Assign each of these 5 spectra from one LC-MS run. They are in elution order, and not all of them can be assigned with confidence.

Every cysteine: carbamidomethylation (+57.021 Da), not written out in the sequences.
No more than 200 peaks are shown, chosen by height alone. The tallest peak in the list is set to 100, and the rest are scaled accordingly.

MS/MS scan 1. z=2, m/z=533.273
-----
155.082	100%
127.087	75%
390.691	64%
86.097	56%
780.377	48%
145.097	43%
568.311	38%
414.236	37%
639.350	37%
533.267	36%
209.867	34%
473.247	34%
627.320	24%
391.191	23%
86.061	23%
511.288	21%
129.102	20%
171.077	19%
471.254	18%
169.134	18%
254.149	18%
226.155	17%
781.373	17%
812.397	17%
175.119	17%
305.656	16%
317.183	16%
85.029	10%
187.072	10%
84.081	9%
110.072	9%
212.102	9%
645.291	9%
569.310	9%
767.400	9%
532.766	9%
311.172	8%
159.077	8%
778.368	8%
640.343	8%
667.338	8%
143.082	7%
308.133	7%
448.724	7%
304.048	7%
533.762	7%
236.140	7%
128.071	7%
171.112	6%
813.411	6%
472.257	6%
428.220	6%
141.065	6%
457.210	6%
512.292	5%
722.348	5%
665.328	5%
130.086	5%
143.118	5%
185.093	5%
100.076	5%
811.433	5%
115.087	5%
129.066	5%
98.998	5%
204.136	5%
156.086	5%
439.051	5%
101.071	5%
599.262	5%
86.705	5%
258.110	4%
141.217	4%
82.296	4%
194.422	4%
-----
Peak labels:
  175.119 y1
  473.247 y4
  627.320 y6
  812.397 y8
  155.082 b2
  254.149 b3
  311.172 b4
  236.140 b3-18
  127.087 a2
  226.155 a3
  101.071 immonium Q
  156.086 b2 13C
Putative IDs:
1. GPVGQPGP[+15.9949]QGR (confidence 0.35)
2. GPVGQP[+15.9949]GPQGR (confidence 0.15)
3. none of these (confidence 0.50)
The site of the modification is ambiguous.

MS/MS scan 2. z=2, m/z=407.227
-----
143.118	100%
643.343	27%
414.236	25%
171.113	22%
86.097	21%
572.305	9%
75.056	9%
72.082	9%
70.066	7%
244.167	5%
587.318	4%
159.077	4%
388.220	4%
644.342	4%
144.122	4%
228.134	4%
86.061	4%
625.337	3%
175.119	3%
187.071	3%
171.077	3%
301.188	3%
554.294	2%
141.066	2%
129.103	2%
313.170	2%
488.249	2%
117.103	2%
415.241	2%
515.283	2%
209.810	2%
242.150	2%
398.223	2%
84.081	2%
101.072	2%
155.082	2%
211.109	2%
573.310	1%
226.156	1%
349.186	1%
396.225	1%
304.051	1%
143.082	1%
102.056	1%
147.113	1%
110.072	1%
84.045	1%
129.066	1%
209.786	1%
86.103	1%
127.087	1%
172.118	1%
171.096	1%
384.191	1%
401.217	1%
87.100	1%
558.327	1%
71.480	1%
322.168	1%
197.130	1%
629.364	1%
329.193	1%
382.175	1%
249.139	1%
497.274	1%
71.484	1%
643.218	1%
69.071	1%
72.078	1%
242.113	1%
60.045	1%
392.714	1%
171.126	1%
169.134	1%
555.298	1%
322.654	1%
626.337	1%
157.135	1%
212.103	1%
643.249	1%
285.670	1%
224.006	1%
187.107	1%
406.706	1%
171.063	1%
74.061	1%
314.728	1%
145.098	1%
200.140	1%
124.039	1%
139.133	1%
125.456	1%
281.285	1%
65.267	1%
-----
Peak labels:
  147.113 y1
  244.167 y2
  301.188 y3
  414.236 y4
  515.283 y5
  572.305 y6
  643.343 y7
  171.113 b2
  242.150 b3
  129.103 y1-18
  226.156 y2-18
  396.225 y4-18
  497.274 y5-18
  249.139 y5-18(2+)
  554.294 y6-18
  625.337 y7-18
  313.170 y7-18(2+)
  143.118 a2
  398.223 prec-18(2+)
  101.072 int(AG-28)
  127.087 int(GP-28)
  129.066 int(AG)
  141.066 int(GT-18)
  143.082 int(P[+15.9949]G-28)
  155.082 int(GP)
  159.077 int(GT)
  171.077 int(P[+15.9949]G)
  70.066 immonium P
  74.061 immonium T
  84.081 immonium K-17
  86.097 immonium L/I
  87.100 immonium L/I 13C
  144.122 a2 13C
  172.118 b2 13C
  415.241 y4 13C
  555.298 y6-18 13C
  573.310 y6 13C
  626.337 y7-18 13C
  644.342 y7 13C
Putative IDs:
1. GIAGTP[+15.9949]GPK (confidence 0.75)
2. none of these (confidence 0.25)

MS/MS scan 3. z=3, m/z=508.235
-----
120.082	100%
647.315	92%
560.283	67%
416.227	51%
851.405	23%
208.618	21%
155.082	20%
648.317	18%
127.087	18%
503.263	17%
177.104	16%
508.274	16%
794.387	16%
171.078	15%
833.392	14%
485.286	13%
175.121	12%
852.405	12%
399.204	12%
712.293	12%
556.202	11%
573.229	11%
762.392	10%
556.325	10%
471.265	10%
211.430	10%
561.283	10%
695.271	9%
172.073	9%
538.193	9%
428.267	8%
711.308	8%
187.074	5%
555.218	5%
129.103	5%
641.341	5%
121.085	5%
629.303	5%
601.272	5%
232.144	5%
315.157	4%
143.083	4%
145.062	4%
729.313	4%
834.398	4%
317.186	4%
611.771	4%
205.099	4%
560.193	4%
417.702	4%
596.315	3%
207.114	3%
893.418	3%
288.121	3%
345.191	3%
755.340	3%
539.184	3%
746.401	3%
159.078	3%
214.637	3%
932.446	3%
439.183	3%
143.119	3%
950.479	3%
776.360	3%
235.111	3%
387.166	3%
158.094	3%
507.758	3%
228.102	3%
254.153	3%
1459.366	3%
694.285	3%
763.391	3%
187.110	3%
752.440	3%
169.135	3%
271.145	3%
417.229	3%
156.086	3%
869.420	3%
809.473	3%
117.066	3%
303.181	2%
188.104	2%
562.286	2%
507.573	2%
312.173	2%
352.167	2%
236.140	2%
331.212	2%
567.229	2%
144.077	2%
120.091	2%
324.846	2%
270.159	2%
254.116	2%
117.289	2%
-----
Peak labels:
  175.121 y1
  303.181 y3
  416.227 y4
  208.618 y4(2+)
  503.263 y5
  560.283 y6
  647.315 y7
  794.387 y8
  851.405 y9
  950.479 y10
  172.073 b2
  387.166 b4
  573.229 b6
  158.094 y1-17
  399.204 y4-17
  629.303 y7-18
  315.157 y7-18(2+)
  833.392 y9-18
  555.218 b6-18
  556.202 b6-17
  711.308 b8-18
  712.293 b8-17
  144.077 a2
  117.066 int(SG-28)
  143.083 int(P[+15.9949]G-28)
  145.062 int(SG)
  159.078 int(TG)
  171.078 int(P[+15.9949]G)
  177.104 int(GF-28)
  187.074 int(GE)
  205.099 int(GF)
  207.114 int(FS-28)
  235.111 int(FS)
  288.121 int(TGE)
  120.082 immonium F
  121.085 immonium F 13C
  417.229 y4 13C
  561.283 y6 13C
  562.286 y6 13C2
  648.317 y7 13C
  834.398 y9-18 13C
  852.405 y9 13C
Putative IDs:
1. NGNTGEVGFSGSP[+15.9949]GAR (confidence 0.90)
Share of listed intensity explained: 70%; Cleavages seen: 11 of 15; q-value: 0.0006; Order not fixed by the main ion series: N1-G2, N3-T4, G5-E6, G14-A15

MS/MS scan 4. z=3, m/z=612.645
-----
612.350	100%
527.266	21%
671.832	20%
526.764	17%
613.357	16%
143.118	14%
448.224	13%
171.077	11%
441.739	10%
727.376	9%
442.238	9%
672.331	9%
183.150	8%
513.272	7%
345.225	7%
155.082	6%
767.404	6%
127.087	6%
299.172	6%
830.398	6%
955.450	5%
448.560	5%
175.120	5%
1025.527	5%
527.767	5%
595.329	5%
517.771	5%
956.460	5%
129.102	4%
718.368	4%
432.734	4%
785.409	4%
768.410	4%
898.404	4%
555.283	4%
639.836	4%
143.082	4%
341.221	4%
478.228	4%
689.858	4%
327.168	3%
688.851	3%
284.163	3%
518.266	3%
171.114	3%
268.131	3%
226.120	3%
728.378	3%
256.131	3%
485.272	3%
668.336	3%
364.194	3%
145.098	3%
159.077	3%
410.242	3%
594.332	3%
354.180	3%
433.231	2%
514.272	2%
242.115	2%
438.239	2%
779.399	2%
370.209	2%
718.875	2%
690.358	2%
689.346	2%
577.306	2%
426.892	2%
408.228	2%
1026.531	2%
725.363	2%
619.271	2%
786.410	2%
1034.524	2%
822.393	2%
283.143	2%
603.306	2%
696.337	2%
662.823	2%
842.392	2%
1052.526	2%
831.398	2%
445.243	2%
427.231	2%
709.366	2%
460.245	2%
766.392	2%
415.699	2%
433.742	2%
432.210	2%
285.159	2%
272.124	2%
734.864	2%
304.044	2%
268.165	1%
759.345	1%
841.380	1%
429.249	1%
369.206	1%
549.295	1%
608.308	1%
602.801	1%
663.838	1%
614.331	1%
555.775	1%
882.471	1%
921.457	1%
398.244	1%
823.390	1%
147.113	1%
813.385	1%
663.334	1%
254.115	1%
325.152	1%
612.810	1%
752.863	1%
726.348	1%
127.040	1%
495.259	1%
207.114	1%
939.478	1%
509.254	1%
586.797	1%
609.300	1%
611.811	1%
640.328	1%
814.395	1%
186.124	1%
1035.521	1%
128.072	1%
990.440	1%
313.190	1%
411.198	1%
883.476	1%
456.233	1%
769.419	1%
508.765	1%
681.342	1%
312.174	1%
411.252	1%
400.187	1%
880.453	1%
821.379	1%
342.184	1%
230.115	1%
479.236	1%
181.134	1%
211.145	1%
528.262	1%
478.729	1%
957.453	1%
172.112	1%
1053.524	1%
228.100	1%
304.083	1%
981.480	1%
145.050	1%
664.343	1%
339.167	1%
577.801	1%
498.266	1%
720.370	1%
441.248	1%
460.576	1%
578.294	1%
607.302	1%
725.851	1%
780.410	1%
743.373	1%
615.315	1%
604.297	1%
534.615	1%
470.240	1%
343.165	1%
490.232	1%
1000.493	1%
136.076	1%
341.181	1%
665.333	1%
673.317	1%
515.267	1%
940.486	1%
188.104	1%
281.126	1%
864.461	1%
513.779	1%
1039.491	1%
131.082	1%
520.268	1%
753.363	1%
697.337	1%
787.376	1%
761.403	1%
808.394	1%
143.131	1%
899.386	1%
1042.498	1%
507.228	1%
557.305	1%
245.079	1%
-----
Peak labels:
  175.120 y1
  345.225 y3
  460.245 y4
  557.305 y5
  614.331 y6
  727.376 y7
  364.194 y7(2+)
  1025.527 y10
  513.272 y10(2+)
  577.306 y12(2+)
  159.077 b2
  272.124 b3
  555.283 b6
  981.480 b11
  640.328 b14(2+)
  688.851 b15(2+)
  709.366 y7-18
  254.115 b3-18
  665.333 b7-18
  602.801 b13-18(2+)
  603.306 b13-17(2+)
  822.393 b18-18(2+)
  131.082 a2
  728.378 y7 13C
  1026.531 y10 13C
Putative IDs:
1. TGP[+15.9949]IGP[+15.9949]QGAP[+15.9949]GKP[+15.9949]GPDGLR (confidence 0.70)
2. none of these (confidence 0.30)

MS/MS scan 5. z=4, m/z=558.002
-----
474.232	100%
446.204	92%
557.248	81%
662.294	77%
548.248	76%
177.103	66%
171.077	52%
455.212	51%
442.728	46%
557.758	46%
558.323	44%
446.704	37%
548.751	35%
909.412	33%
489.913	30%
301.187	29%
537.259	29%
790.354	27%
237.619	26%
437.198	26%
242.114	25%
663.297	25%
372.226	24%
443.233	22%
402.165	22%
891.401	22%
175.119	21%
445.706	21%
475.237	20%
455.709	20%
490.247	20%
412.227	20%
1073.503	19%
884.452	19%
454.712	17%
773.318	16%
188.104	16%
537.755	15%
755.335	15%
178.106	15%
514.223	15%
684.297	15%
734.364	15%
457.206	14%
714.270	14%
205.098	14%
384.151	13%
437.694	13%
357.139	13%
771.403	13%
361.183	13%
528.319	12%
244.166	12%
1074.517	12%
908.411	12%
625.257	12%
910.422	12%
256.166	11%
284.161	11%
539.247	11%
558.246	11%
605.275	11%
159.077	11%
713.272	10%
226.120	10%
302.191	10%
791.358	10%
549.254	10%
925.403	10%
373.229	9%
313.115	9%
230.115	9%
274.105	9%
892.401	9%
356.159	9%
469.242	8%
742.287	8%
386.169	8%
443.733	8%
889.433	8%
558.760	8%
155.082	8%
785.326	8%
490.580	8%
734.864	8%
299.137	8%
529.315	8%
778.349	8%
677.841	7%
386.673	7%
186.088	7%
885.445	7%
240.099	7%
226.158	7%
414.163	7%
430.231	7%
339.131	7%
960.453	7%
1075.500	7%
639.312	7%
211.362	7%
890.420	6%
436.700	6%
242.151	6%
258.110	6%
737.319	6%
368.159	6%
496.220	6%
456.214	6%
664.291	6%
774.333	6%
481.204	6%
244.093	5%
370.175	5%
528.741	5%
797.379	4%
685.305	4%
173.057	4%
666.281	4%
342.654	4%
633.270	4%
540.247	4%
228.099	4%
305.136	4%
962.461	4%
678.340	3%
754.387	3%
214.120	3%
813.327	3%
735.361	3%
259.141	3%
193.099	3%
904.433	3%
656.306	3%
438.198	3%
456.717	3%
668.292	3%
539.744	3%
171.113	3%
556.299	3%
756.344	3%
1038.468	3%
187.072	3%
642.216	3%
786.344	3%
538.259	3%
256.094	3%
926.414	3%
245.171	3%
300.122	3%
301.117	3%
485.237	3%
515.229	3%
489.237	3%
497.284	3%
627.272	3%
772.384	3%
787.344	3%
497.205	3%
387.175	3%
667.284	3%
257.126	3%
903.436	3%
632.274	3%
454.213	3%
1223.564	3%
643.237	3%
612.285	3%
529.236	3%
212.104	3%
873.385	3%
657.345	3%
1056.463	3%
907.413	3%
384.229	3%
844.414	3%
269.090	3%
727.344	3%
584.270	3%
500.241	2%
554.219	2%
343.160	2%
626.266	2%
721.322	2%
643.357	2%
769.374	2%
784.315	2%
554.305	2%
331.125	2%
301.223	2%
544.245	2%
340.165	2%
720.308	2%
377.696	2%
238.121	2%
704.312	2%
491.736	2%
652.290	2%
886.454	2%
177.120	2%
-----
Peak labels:
  175.119 y1
  361.183 y3
  474.232 y4
  237.619 y4(2+)
  605.275 y5
  662.294 y6
  790.354 y7
  903.436 y8
  960.453 y9
  1073.503 y10
  537.259 y10(2+)
  173.057 b2
  274.105 b3
  331.125 b4
  402.165 b5
  813.327 b10
  457.206 y4-17
  773.318 y7-17
  1056.463 y10-17
  528.741 y10-17(2+)
  656.306 y13-18(2+)
  256.094 b3-18
  313.115 b4-18
  384.151 b5-18
  497.205 b6-18
  554.219 b7-18
  625.257 b8-18
  212.104 int(TGA-18)
  230.115 int(TGA)
  240.099 int(P[+15.9949]GS-18)
  242.114 int(GAP[+15.9949])
  257.126 int(QGA)
  258.110 int(P[+15.9949]GS)
  284.161 int(P[+15.9949]GL)
  299.137 int(GAP[+15.9949]G)
  300.122 int(P[+15.9949]GE)
  343.160 int(TGAP[+15.9949])
  370.175 int(QGAP[+15.9949])
  386.169 int(P[+15.9949]GSQ)
  469.242 int(P[+15.9949]GLQG)
  514.223 int(P[+15.9949]GSQGA)
  238.121 y4(2+) 13C
  387.175 int(P[+15.9949]GSQ) 13C
  475.237 y4 13C
  515.229 int(P[+15.9949]GSQGA) 13C
  663.297 y6 13C
  791.358 y7 13C
Putative IDs:
1. GDTGAP[+15.9949]GAP[+15.9949]GSQGAP[+15.9949]GLQGMP[+15.9949]GER (confidence 0.70)
2. none of these (confidence 0.30)

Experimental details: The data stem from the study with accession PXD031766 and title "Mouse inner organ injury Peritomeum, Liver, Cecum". Derived from Mus musculus. Conditions of this sample: strain: C57BL/6J; genotype: wild type; material: peritoneum; site: original labeled patch; treatment: surface matrix labeling with NHS-biotin and distant injury; time: 24 hours post injury; extract: streptavidin pulldown of biotin-labeled matrix. The peptides come from proteins digested with trypsin. Run on Q Exactive HF, fragmented with HCD.